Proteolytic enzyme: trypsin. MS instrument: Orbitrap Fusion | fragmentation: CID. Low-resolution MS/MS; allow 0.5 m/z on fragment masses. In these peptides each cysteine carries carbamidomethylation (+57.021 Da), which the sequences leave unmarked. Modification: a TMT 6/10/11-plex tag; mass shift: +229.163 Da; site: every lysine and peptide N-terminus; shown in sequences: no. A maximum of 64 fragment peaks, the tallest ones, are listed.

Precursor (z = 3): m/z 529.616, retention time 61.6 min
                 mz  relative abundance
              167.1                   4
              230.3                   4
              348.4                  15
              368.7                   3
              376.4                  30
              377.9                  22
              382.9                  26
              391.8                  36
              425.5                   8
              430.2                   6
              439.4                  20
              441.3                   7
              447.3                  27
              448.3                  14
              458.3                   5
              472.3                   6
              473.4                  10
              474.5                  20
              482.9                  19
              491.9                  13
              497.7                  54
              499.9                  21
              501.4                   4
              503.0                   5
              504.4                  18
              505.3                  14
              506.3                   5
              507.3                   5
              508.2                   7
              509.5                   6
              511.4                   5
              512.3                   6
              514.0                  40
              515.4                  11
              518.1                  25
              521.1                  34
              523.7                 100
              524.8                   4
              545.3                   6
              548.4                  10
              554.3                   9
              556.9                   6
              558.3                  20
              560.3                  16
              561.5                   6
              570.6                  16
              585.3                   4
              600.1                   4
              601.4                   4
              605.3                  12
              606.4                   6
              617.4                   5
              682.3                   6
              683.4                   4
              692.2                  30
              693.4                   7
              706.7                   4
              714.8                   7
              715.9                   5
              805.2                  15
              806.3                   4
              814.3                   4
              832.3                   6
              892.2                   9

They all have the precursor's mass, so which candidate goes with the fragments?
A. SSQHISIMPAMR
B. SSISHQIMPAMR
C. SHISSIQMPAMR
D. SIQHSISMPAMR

The answer is D. Series b and y, matched ions: 7 for A, 5 for B, 5 for C and 14 for D.

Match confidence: 99%
Marked peaks:
| m/z | ion |
|---|---|
| 474.5 | y4 |
| 605.3 | y5 |
| 692.2 | y6 |
| 805.2 | y7 |
| 892.2 | y8 |
| 515.4 | y9²⁺ |
| 430.2 | b2 |
| 558.3 | b3 |
| 348.4 | b4²⁺ |
| 391.8 | b5²⁺ |
| 491.9 | b7²⁺ |
| 439.4 | b6-H2O²⁺ |
| 482.9 | b7-H2O²⁺ |
| 548.4 | b8-H2O²⁺ |
| 523.7 | precursor-H2O³⁺ |
| 606.4 | y5 iso1 |
| 693.4 | y6 iso1 |
| 806.3 | y7 iso1 |